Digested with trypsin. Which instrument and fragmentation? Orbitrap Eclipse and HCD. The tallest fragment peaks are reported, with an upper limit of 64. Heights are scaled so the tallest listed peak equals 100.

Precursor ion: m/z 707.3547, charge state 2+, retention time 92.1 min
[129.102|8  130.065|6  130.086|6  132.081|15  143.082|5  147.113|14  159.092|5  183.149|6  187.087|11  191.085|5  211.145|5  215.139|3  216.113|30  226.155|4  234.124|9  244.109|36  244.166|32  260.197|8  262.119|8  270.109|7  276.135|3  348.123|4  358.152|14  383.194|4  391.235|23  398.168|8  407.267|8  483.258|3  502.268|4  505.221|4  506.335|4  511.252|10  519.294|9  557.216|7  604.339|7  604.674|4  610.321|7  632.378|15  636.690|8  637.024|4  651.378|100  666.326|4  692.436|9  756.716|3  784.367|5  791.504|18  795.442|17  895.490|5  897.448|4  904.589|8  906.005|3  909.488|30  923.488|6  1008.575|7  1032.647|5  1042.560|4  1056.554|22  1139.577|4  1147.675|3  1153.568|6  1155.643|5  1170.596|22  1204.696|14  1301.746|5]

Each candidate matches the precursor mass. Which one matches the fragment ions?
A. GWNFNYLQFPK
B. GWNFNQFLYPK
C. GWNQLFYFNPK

GWNFNYLQFPK, choice A. Matching the b and y ions to the spectrum gives 12 for A, 9 for B and 6 for C.

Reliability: 0.99
Ions assigned: y1-H2O (129.10), y1-NH3 (130.09), y1 (147.11), immonium W (159.09), a2 (216.11), y2-H2O (226.16), int(NF-CO) (234.12), b2 (244.11), y2 (244.17), int(NF) (262.12), int(QF) (276.14), b3 (358.15), y3 (391.24), y4-NH3 (502.27), b4 (505.22), y4 (519.29), y5 (632.38), y6 (795.44), y7 (909.49), y8 (1056.55), y9-NH3 (1153.57), y9 (1170.60)
Probably co-isolated: IPGDQIVSVVFIK [z=2] - b2 (211.15), y2 (260.20), b4 (383.19), y3 (407.27), y4 (506.34), b5 (511.25), y6 (692.44), y7 (791.50), y8 (904.59), b10 (1008.58), y9 (1032.65), y10 (1147.68), b11 (1155.64), y11 (1204.70), y12 (1301.75)